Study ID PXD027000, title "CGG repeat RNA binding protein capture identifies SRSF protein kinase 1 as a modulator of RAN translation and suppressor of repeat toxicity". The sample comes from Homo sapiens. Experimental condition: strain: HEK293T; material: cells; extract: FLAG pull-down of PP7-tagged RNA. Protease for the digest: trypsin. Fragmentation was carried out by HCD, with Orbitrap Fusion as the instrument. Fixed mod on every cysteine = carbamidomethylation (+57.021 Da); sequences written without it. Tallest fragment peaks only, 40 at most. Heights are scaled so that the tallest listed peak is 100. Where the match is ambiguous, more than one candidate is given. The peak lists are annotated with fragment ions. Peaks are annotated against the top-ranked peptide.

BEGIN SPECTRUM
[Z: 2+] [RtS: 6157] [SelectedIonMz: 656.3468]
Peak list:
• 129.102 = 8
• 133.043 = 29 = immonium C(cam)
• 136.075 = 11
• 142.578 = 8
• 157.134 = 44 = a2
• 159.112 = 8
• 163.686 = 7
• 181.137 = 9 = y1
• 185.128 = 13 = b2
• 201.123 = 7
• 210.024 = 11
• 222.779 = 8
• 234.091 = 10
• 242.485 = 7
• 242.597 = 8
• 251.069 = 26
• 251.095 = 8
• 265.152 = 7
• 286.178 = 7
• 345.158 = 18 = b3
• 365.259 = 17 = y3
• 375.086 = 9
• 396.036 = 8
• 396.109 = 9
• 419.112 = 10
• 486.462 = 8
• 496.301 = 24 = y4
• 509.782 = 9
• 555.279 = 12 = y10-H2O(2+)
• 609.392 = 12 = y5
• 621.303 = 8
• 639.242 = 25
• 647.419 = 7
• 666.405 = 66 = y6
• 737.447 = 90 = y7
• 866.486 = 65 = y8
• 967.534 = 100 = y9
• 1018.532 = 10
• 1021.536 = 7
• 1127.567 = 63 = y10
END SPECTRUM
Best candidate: AICTEAGLMALR[Label:13C(6)]
ID confidence: near certain, 99%
Competing matches: none
PTMs: a heavy SILAC label on R12
Formula: C48[13C]6H96N16O17S2
Calculated monoisotopic mass: 1310.6782 Da
Mass error: +0.6 ppm
Intensity explained: 69%
Cleavages seen: 9 of 11
Source protein: 26S proteasome regulatory subunit 4 (PSMC1, P62191)
Residues: 397-408
Observed mass: 1310.679 Da